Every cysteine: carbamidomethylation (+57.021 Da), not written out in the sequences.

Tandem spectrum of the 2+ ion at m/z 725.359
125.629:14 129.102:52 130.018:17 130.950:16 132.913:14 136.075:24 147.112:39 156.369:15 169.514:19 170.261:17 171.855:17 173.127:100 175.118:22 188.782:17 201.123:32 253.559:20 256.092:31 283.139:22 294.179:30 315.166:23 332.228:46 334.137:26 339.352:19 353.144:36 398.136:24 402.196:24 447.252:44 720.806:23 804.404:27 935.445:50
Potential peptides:
1. SLNSLMEEVN[Deamidated]GKK (confidence 0.99)
Modified residues: deamidation on N10 | Calculated mass: 1448.7181 Da | Intensity explained: 51% | Backbone bonds with an ion: 8 of 12 | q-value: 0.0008 | Source protein: Ribonuclease R (rnr, A5FL71) | Taxon: Flavobacterium johnsoniae | Precursor neutral mass: 1448.703 Da | Residues the ladder does not order: S1-L2, E7-V9, G11-K12
Peak labels:
| m/z | ion |
|---|---|
| 173.127 | a2 |
| 129.102 | y1-H2O |
| 935.445 | y8 |
| 332.228 | y3 |
| 447.252 | y4 |
| 147.112 | y1 |
| 201.123 | b2 |
| 804.404 | y7 |
| 402.196 | b4 |
| 315.166 | b3 |

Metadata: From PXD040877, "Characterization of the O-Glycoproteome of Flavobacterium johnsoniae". The biological source of the sample is Flavobacterium johnsoniae UW101. Conditions of this sample: strain: UW101; material: soluble fraction; extract: SDS-PAGE gel bands, trypsin digest. Protein cleavage by trypsin. Measured on Orbitrap Fusion Lumos.